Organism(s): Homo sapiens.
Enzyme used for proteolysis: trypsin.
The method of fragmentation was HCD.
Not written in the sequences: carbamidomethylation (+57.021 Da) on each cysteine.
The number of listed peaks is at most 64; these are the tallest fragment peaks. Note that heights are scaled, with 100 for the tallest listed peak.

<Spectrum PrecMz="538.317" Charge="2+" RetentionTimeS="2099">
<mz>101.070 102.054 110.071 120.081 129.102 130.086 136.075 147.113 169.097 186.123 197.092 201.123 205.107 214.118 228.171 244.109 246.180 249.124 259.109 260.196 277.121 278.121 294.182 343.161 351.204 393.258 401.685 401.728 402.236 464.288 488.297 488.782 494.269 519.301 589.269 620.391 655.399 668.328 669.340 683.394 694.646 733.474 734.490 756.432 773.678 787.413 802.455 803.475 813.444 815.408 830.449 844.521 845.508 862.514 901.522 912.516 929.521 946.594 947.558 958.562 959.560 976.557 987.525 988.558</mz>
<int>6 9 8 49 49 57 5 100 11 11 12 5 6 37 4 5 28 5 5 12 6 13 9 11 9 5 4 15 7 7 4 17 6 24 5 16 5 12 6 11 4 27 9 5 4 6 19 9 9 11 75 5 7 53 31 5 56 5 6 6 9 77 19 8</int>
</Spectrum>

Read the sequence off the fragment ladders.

A neutral mass of 1074.619 Da follows from the precursor at m/z 538.317 with charge 2+.

The y ladder begins at 19.018 (water plus a proton) and is read from the C-terminus:
y1 147.113: +128.095 = K
y2 246.180: +99.067 = V
y4 464.288: +218.108 = maybe A + F; order not shown
y5 620.391: +156.103 = R
y6 733.474: +113.083 = L/I
y7 862.514: +129.040 = E
y8 976.557: +114.043 = N
From the final y ion to the whole peptide (MH+): 99.07 = V

b ions in order from the N-terminus, measured from a proton (1.007):
b2 214.118: +213.111 = maybe G + R, or N + V; order not shown
b3 343.161: +129.043 = E
b ion 830.449: +487.288 = an unread stretch
b ion 929.521: +99.072 = V
MH+ less water exceeds the last b ion by 128.10, corresponding to K

Together the steps give VNELR[gap 218.108]VK, with each open stretch written as its mass. Any L could be I.

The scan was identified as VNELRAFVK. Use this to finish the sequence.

The gap of 218.108 is AF, calculated 218.106.
The whole peptide comes to 1074.619 Da, against 1074.619 measured.

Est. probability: 99%
Peaks accounted for:
102.05 → Imm-E
120.08 → Imm-F
129.10 → y(1)-H2O
130.09 → y(1)-NH3
147.11 → y(1)
186.12 → a(2)
197.09 → b(2)-NH3
214.12 → b(2)
228.17 → y(2)-H2O
246.18 → y(2)
343.16 → b(3)
464.29 → y(4)
488.30 → internal LRAF
488.78 → y(8)++
620.39 → y(5)
733.47 → y(6)
802.46 → a(7)
830.45 → b(7)
862.51 → y(7)
901.52 → a(8)
929.52 → b(8)
976.56 → y(8)